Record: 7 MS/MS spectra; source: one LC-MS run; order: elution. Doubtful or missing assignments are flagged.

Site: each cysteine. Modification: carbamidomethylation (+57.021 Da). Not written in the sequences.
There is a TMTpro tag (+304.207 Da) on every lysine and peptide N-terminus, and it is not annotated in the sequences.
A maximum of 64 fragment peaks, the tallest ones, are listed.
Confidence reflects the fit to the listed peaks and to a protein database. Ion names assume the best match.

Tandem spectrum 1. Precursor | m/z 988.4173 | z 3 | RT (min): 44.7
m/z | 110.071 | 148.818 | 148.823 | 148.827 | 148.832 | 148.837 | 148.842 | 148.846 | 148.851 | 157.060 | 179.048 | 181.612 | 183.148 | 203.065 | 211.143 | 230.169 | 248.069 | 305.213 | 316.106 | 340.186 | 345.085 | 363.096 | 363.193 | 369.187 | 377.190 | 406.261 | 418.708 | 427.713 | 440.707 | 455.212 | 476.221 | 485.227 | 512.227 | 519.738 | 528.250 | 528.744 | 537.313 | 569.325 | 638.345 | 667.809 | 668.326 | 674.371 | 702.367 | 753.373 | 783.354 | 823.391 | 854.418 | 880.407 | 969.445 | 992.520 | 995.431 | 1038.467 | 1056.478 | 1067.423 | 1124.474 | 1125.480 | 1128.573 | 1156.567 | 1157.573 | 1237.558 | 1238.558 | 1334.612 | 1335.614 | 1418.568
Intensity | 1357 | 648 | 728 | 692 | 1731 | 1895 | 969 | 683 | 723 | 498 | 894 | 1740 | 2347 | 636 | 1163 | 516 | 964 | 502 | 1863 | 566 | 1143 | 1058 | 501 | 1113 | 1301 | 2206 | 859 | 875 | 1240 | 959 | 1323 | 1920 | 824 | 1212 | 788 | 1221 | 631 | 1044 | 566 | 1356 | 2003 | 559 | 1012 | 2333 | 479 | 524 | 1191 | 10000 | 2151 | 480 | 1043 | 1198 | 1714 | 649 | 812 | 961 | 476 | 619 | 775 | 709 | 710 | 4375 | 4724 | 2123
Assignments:
* 179.05 = y1 +C
* 316.11 = y2 +H
* 512.23 = y4 +PV
* 668.33 = y5 +R
* 783.35 = y6 +D
* 880.41 = y7 +P
* 440.71 = y7++
* 995.43 = y8 +D
* 1124.47 = y9 +E
* 1237.56 = y10 +L
* 1334.61 = y11 +P
* 667.81 = y11++
* 406.26 = b1 +T
* 569.33 = b2 +Y
* 1067.42 = b6
* 638.35 = b3-H3PO4
* 753.37 = b4-H3PO4
* 854.42 = b5-H3PO4
* 969.45 = b6-H3PO4
* 1056.48 = b7-H3PO4
* 1418.57 = b10-H3PO4
* 183.15 = internal IP-CO
* 203.07 = internal DS
* 211.14 = internal IP
* 248.07 = internal SC
* 340.19 = internal PLE
* 345.09 = internal DSC-H2O
* 363.10 = internal DSC
* 369.19 = internal PDR
* 455.21 = internal PLED
* 702.37 = internal PDRPVH
* 110.07 = immonium H
* 305.21 = whole tag
* 1125.48 = y9 M+1
* 1238.56 = y10 M+1
* 1335.61 = y11 M+1
Candidate: TYS[+79.9663]DTDSCSDIPLEDPDRPVHC
ID confidence: 95%
Calculated monoisotopic mass: 2962.2323 Da; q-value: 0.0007

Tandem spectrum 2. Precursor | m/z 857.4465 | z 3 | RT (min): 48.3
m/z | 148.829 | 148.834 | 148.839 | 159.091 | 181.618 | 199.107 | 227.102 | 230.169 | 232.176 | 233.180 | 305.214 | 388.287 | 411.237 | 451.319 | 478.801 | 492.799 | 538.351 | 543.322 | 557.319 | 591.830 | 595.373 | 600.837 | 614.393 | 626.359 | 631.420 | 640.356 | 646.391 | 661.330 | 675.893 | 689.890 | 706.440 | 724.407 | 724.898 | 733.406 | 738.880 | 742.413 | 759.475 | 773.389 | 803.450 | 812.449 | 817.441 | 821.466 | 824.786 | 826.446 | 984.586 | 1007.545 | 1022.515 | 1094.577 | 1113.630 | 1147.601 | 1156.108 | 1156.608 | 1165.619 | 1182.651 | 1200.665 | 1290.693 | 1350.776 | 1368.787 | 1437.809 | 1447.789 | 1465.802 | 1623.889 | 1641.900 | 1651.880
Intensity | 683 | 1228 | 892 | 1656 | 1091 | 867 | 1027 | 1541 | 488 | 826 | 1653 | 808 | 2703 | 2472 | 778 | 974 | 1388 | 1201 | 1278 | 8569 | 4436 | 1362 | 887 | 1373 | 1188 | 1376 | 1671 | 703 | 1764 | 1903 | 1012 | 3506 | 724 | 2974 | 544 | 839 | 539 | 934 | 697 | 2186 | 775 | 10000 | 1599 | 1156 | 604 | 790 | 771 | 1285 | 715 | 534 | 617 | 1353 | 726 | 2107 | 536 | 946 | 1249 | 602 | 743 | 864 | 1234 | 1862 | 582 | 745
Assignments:
* 451.32 = y1 +K
* 538.35 = y2 +S
* 595.37 = y3 +G
* 724.41 = y4 +E
* 821.47 = y5 +P
* 411.24 = y5++
* 1007.55 = y6 +W
* 1094.58 = y7 +S
* 1290.69 = y9 +PV
* 631.42 = b3 +GLR
* 984.59 = b7
* 492.80 = b7++
* 1113.63 = b8 +E
* 557.32 = b8++
* 738.88 = b11++ +S[+79.9663]PV
* 803.45 = y5-H2O
* 614.39 = b3-NH3
* 1182.65 = b9-H3PO4
* 591.83 = b9-H3PO4++
* 640.36 = b10-H3PO4++
* 689.89 = b11-H3PO4++
* 1465.80 = b12-H3PO4
* 733.41 = b12-H3PO4++
* 773.39 = b12-H2O++
* 1651.88 = b13-H3PO4
* 826.45 = b13-H3PO4++
* 824.79 = precursor-H3PO4+++
* 199.11 = internal PE-CO
* 227.10 = internal PE
* 159.09 = immonium W
* 305.21 = whole tag
Candidate: GLRPGAQES[+79.9663]PVSWPEGSK
ID confidence: 99%
Calculated monoisotopic mass: 2569.3187 Da; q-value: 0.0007

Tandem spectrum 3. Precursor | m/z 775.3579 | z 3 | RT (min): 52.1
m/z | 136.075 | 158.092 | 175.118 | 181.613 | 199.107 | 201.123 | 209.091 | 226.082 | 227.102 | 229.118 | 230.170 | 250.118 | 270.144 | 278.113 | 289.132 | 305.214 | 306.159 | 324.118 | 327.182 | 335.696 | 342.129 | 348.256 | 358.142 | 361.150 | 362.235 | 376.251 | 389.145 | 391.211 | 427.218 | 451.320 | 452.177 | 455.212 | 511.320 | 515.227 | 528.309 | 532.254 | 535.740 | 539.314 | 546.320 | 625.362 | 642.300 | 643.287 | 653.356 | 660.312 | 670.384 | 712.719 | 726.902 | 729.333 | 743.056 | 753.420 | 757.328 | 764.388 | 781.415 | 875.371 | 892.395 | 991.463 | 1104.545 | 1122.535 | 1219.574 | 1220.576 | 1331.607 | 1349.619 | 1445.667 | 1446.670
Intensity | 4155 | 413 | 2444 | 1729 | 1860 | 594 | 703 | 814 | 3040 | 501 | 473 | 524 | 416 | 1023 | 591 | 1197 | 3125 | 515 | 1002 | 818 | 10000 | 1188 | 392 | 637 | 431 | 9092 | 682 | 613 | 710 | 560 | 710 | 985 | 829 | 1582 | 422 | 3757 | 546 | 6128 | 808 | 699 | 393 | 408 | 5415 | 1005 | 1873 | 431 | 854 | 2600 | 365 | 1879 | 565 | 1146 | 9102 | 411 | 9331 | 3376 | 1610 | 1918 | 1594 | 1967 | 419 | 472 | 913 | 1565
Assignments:
* 175.12 = y1 +R
* 306.16 = y2 +M
* 532.25 = y4 +PE
* 660.31 = y5 +Q
* 376.25 = b1 +A
* 539.31 = b2 +Y
* 653.36 = b3 +N
* 781.42 = b4 +Q
* 1122.54 = b7 +PED
* 158.09 = y1-NH3
* 289.13 = y2-NH3
* 515.23 = y4-NH3
* 642.30 = y5-H2O
* 643.29 = y5-NH3
* 729.33 = y6-H3PO4
* 892.40 = y7-H3PO4
* 991.46 = y8-H3PO4
* 1219.57 = y10-H3PO4
* 1445.67 = y12-H3PO4
* 764.39 = b4-NH3
* 348.26 = a1
* 511.32 = a2
* 625.36 = a3
* 753.42 = a4
* 199.11 = internal PE-CO
* 201.12 = internal DL-CO
* 209.09 = internal PE-H2O
* 227.10 = internal PE
* 229.12 = internal DL
* 250.12 = internal YN-CO
* 278.11 = internal YN
* 324.12 = internal PED-H2O
* 342.13 = internal PED
* 358.14 = internal PEM
* 455.21 = internal PEDL
* 136.08 = immonium Y
* 305.21 = whole tag
* 1220.58 = y10-H3PO4 M+1
* 1446.67 = y12-H3PO4 M+1
Candidate: AYNQPEDLVYS[+79.9663]QPEMR
ID confidence: 99%
Calculated monoisotopic mass: 2323.0517 Da; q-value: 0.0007

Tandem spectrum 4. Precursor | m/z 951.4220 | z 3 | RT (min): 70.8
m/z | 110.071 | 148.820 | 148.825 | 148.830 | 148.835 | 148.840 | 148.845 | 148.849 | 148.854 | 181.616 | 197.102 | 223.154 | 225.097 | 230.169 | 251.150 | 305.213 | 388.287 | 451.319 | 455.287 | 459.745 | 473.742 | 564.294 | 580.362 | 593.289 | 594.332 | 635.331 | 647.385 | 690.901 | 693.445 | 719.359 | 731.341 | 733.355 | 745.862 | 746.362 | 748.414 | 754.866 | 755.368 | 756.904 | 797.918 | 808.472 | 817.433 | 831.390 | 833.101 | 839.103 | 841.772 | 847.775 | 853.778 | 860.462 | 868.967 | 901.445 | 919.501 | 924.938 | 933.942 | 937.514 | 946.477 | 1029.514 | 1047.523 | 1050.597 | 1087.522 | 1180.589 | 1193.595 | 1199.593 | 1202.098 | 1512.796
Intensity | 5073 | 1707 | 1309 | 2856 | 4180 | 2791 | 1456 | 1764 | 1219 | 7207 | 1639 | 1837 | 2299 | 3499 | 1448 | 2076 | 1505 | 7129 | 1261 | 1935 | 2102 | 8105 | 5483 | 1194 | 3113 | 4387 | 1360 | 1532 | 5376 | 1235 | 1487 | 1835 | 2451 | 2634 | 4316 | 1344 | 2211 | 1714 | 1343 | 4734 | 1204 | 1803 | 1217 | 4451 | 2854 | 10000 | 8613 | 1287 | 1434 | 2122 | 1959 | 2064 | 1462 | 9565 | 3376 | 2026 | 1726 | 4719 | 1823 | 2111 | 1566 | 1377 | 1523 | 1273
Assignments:
* 451.32 = y1 +K
* 580.36 = y2 +E
* 693.45 = y3 +L
* 808.47 = y4 +D
* 937.51 = y5 +E
* 1050.60 = y6 +I
* 594.33 = y7++ +H
* 564.29 = b3 +GSD
* 635.33 = b4 +A
* 748.41 = b5 +L
* 919.50 = y5-H2O
* 817.43 = b6-H3PO4
* 946.48 = b7-H3PO4
* 1047.52 = b8-H3PO4
* 110.07 = immonium H
* 305.21 = whole tag
Candidate: GSDALS[+79.9663]ETS[+79.9663]S[+79.9663]VSHIEDLEK
ID confidence: 30%
Alternative assignments: GSDALS[+79.9663]ETSS[+79.9663]VS[+79.9663]HIEDLEK (30%); GSDALS[+79.9663]ETS[+79.9663]SVS[+79.9663]HIEDLEK (25%)
The fragments leave the site open.

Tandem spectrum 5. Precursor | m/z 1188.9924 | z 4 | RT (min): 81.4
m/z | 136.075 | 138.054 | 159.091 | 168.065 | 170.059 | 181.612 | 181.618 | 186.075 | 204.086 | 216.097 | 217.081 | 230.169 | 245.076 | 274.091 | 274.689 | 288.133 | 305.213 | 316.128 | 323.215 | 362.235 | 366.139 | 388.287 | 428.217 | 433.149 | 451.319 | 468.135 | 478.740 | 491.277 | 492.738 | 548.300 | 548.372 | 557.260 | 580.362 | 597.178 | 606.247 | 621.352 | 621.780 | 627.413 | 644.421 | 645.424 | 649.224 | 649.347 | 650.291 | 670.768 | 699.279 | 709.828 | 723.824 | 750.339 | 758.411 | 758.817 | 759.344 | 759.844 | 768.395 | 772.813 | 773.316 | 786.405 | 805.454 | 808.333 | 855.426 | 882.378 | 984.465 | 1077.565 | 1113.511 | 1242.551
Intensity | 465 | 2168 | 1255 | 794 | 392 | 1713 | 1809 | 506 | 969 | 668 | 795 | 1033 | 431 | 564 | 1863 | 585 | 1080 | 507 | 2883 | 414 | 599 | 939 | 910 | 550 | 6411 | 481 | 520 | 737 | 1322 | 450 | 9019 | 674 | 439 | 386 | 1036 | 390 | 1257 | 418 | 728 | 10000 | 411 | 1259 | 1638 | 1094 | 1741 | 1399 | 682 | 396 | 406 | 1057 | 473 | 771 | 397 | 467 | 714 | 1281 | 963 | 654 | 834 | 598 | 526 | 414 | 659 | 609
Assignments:
* 451.32 = y1 +K
* 548.37 = y2 +P
* 274.69 = y2++
* 645.42 = y3 +P
* 323.22 = y3++
* 805.45 = y4 +C
* 1077.57 = y7 +GTN
* 362.24 = b1 +G
* 491.28 = b2 +E
* 548.30 = b3 +G
* 649.35 = b4 +T
* 786.41 = b5 +H
* 606.25 = b8++ +S[+79.9663]EE
* 670.77 = b9++ +E
* 699.28 = b10++ +G
* 772.81 = b11++ +F
* 808.33 = b12++ +A
* 627.41 = y3-H2O
* 768.40 = b5-H2O
* 855.43 = b6-H3PO4
* 428.22 = b6-H3PO4++
* 984.47 = b7-H3PO4
* 492.74 = b7-H3PO4++
* 1113.51 = b8-H3PO4
* 557.26 = b8-H3PO4++
* 1242.55 = b9-H3PO4
* 621.78 = b9-H3PO4++
* 650.29 = b10-H3PO4++
* 723.82 = b11-H3PO4++
* 759.34 = b12-H3PO4++
* 882.38 = b14-H3PO4++
* 621.35 = a4
* 758.41 = a5
* 216.10 = internal NT
* 217.08 = internal DE-CO
* 245.08 = internal DE
* 288.13 = internal TW
* 316.13 = internal WE
* 433.15 = internal GTNC
* 159.09 = immonium W
* 305.21 = whole tag
* 759.84 = b12-H3PO4++ M+1
* 773.32 = b11++ M+1
Candidate: GEGTHS[+79.9663]EEEGFAMDEEDSDGELNTWELS[+79.9663]EGTNCPPK via the M+1 peak
ID confidence: 75%
Alternative assignments: GEGTHS[+79.9663]EEEGFAMDEEDS[+79.9663]DGELNTWELSEGTNCPPK via the M+1 peak (10%); GEGTHS[+79.9663]EEEGFAMDEEDSDGELNT[+79.9663]WELSEGTNCPPK via the M+1 peak (5%)
The fragments leave the site open.

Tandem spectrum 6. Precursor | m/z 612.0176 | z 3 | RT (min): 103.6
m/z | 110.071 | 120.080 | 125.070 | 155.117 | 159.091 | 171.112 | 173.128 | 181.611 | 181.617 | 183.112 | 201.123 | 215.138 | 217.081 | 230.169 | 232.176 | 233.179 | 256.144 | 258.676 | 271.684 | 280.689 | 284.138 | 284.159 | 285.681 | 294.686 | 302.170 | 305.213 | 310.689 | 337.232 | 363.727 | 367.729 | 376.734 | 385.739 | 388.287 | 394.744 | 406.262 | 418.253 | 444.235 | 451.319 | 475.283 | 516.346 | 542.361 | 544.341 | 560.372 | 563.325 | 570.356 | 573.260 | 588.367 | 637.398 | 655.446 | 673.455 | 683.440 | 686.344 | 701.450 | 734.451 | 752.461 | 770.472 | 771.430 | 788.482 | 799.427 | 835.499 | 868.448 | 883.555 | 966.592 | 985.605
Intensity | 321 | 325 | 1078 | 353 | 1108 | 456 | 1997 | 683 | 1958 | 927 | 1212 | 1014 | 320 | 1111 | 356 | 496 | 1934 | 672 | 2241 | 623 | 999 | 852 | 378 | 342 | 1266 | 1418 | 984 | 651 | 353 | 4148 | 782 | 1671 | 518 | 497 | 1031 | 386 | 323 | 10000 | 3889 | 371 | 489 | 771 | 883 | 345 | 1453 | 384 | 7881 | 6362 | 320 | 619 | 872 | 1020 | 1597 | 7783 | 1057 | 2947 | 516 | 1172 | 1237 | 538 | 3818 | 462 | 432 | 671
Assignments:
* 451.32 = y1 +K
* 637.40 = y2 +W
* 734.45 = y3 +P
* 367.73 = y3++
* 835.50 = y4 +T
* 418.25 = y4++
* 406.26 = b1 +T
* 573.26 = b2 +S[+79.9663]
* 686.34 = b3 +I
* 799.43 = b4 +I
* 310.69 = y2-NH3++
* 475.28 = b2-H3PO4
* 588.37 = b3-H3PO4
* 701.45 = b4-H3PO4
* 788.48 = b5-H3PO4
* 868.45 = b5-H2O
* 771.43 = a4
* 173.13 = internal IS-CO
* 183.11 = internal IS-H2O
* 201.12 = internal IS
* 215.14 = internal LT
* 256.14 = internal PW-CO
* 284.14 = internal PW
* 284.16 = internal SLT-H2O
* 302.17 = internal SLT
* 159.09 = immonium W
* 305.21 = whole tag
Candidate: TS[+79.9663]IISLTPWK
ID confidence: 98%
Calculated monoisotopic mass: 1833.0298 Da; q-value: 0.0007

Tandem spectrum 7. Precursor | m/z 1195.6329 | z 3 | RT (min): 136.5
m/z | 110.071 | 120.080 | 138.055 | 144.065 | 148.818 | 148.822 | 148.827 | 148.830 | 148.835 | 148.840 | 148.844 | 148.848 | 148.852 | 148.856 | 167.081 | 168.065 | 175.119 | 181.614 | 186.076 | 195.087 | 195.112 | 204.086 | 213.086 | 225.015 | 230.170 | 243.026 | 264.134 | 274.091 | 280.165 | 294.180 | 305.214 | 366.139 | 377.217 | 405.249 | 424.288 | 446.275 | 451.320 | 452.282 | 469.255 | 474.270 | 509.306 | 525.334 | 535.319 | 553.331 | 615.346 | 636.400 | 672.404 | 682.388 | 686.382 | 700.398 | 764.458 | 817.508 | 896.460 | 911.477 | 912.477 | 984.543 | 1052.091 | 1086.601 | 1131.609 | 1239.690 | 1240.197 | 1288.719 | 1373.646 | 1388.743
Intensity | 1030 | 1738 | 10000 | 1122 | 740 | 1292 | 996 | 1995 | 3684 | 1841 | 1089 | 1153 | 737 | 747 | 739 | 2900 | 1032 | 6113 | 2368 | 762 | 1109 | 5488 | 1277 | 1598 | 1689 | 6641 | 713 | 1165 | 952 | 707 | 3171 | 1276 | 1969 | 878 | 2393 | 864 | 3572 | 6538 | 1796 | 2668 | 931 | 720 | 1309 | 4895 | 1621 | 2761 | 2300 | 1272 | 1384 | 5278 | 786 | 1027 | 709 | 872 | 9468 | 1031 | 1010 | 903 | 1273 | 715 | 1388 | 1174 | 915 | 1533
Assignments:
* 451.32 = y1 +K
* 636.40 = y3 +GQ
* 764.46 = y4 +Q
* 984.54 = y6 +GY
* 1131.61 = y7 +F
* 1388.74 = y10 +GVT
* 452.28 = b1 +F
* 553.33 = b2 +T
* 700.40 = b3 +F
* 912.48 = b5 +PD
* 1239.69 = y21-H3PO4++
* 535.32 = b2-H2O
* 682.39 = b3-H2O
* 424.29 = a1
* 525.33 = a2
* 672.40 = a3
* 294.18 = internal PPV
* 405.25 = internal PPPL
* 110.07 = immonium H
* 120.08 = immonium F
* 305.21 = whole tag
* 1240.20 = y21-H3PO4++ M+1
Candidate: FTFPDPPPLS[+79.9663]PPVLGLHGVTFGYQGQK
ID confidence: 90%
Calculated monoisotopic mass: 3583.8766 Da; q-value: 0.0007

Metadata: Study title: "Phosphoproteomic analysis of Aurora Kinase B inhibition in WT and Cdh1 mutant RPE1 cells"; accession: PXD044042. The biological material was derived from Homo sapiens. The study asks how inhibition of Aurora kinase B with barasertib changes protein phosphorylation in wild-type and Cdh1 mutant RPE1 cells. Conditions were multiplexed with TMT16 labelling, and phosphopeptides were enriched and analysed; both runs hold the pooled labelled mix. Sample details: strain: RPE1; material: cells; tmt mix: wild type and Cdh1 mutant, barasertib and untreated. The digest was prepared with trypsin. Setup: Orbitrap Eclipse, HCD.